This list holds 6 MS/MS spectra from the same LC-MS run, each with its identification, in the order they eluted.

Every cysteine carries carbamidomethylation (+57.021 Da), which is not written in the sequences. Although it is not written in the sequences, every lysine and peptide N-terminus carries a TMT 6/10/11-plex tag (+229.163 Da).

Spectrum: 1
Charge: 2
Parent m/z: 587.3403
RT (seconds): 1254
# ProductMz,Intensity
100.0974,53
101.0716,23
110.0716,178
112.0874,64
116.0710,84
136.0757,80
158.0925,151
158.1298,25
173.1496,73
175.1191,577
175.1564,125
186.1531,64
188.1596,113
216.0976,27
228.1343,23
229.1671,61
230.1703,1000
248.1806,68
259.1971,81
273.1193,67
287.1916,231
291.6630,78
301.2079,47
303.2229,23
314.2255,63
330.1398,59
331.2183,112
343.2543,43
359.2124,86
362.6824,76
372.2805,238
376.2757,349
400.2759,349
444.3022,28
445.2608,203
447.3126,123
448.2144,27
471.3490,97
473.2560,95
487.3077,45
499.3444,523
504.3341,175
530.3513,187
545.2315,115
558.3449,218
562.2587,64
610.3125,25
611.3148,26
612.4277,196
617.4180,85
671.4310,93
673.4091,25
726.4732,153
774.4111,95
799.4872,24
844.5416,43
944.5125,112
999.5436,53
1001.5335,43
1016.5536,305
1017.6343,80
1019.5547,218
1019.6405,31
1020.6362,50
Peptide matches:
1) GIVINTGDR (99%)
Explained intensity: 50% | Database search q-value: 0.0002 | Observed mass: 1172.666 Da
Matched peaks: [(175.12, "y1"), (448.21, "y4"), (562.26, "y5"), (774.41, "y7"), (287.19, "b1"), (400.28, "b2"), (499.34, "b3"), (612.43, "b4"), (726.47, "b5"), (158.09, "y1-NH3"), (273.12, "y2-NH3"), (330.14, "y3-NH3"), (216.10, "y4-NH3 2+"), (545.23, "y5-NH3"), (259.20, "a1"), (372.28, "a2"), (471.35, "a3"), (112.09, "imm. R-NH3"), (230.17, "cleaved tag")]

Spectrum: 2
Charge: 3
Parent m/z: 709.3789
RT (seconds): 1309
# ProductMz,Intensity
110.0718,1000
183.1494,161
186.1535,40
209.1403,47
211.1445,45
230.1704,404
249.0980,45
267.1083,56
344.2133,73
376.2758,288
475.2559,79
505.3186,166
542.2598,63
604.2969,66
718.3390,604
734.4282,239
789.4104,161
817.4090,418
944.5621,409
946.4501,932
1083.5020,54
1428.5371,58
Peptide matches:
1) NMENVEHVPLTQEK (99%)
Explained intensity: 97% | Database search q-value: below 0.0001 | Observed mass: 2125.115 Da
Matched peaks: [(376.28, "y1"), (505.32, "y2"), (734.43, "y4"), (944.56, "y6"), (344.21, "b1"), (475.26, "b2"), (604.30, "b3"), (718.34, "b4"), (817.41, "b5"), (946.45, "b6"), (1083.50, "b7"), (542.26, "b7 2+"), (789.41, "a5"), (183.15, "PL-CO internal"), (211.14, "PL internal"), (249.10, "EH-H2O internal"), (267.11, "EH internal"), (110.07, "imm. H"), (230.17, "cleaved tag")]

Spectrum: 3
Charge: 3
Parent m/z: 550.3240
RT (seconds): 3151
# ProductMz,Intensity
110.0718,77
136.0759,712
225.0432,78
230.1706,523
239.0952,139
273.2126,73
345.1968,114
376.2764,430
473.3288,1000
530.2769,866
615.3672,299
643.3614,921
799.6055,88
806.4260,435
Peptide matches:
1) DANLYISGLPK (99%)
Explained intensity: 92% | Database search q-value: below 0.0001 | Observed mass: 1647.950 Da
Matched peaks: [(376.28, "y1"), (473.33, "y2"), (345.20, "b1"), (530.28, "b3"), (643.36, "b4"), (806.43, "b5"), (615.37, "a4"), (136.08, "imm. Y"), (230.17, "cleaved tag")]

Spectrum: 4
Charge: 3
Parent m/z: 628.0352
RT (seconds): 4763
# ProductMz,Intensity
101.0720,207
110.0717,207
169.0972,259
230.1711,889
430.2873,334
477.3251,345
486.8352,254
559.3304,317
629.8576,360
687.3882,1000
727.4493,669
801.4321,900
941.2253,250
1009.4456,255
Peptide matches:
1) SIEQNIQLPAALLSR (90%)
Explained intensity: 73% | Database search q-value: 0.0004 | Observed mass: 1881.084 Da
Matched peaks: [(727.45, "y7"), (430.29, "b2"), (559.33, "b3"), (687.39, "b4"), (801.43, "b5"), (169.10, "PA internal"), (101.07, "imm. Q"), (230.17, "cleaved tag")]

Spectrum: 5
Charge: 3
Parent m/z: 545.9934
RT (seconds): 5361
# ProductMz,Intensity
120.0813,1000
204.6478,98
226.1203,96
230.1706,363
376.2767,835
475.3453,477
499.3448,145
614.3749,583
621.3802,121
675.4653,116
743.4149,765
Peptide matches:
1) IGVDEFASLVK (99%)
Explained intensity: 93% | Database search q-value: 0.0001 | Observed mass: 1634.958 Da
Matched peaks: [(376.28, "y1"), (475.35, "y2"), (675.47, "y4"), (499.34, "b3"), (614.37, "b4"), (743.41, "b5"), (120.08, "imm. F"), (230.17, "cleaved tag")]

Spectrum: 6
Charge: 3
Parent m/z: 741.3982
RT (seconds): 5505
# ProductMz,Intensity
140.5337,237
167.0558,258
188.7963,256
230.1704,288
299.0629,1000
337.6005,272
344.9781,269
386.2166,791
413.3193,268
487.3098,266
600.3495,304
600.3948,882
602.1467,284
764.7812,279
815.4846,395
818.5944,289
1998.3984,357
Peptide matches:
1) GSLITGGLDSLSEYTLPGGR (90%)
Explained intensity: 44% | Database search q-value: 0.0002 | Observed mass: 2221.173 Da
Matched peaks: [(386.22, "y4"), (600.35, "y6"), (487.31, "b3"), (600.39, "b4"), (815.48, "b7"), (230.17, "cleaved tag")]

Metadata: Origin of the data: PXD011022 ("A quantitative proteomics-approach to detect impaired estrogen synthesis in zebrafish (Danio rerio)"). The specimen is from Danio rerio. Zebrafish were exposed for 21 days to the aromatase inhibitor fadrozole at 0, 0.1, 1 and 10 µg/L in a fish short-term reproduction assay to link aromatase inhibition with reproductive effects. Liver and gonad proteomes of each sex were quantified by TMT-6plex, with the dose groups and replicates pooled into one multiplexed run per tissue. The sample: material: testis; time: 21 days exposure. The protease here was trypsin. Acquisition instrument: Q Exactive.